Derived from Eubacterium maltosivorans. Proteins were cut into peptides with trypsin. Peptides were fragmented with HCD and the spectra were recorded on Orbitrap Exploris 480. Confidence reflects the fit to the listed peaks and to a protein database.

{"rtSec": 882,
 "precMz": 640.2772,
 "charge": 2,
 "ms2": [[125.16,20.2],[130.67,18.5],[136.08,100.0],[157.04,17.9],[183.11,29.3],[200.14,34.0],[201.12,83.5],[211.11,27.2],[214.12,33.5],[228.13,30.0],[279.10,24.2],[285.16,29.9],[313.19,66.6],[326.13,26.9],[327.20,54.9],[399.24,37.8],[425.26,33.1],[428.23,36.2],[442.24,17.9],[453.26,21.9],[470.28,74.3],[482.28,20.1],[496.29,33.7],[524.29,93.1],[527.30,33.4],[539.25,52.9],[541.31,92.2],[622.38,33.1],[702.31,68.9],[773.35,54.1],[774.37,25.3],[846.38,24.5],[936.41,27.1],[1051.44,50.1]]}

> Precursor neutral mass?
Neutral mass = 2 × (m/z − 1.00728) = 1278.540 Da.

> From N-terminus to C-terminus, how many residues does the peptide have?
11 residues in total.

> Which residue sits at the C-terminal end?
Lysine, K.

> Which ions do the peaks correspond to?
y5: 539.25
y6: 702.31
y7: 773.35
y8: 936.41
y9: 1051.44
b2-H2O: 211.11
b3-H2O: 326.13
a2: 201.12
imm(Y): 136.08

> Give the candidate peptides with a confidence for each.
EVDYAYSSSMK (prob. 0.99)

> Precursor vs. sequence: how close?
The error is -3.1 ppm, given a calculated m/z of 640.2792.

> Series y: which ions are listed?
y5, y6, y7, y8 and y9.

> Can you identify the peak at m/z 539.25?
Peak at m/z 539.25, assigned y5: the last 5 residues (SSSMK), charge 1+.

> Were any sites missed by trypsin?
Count: 0.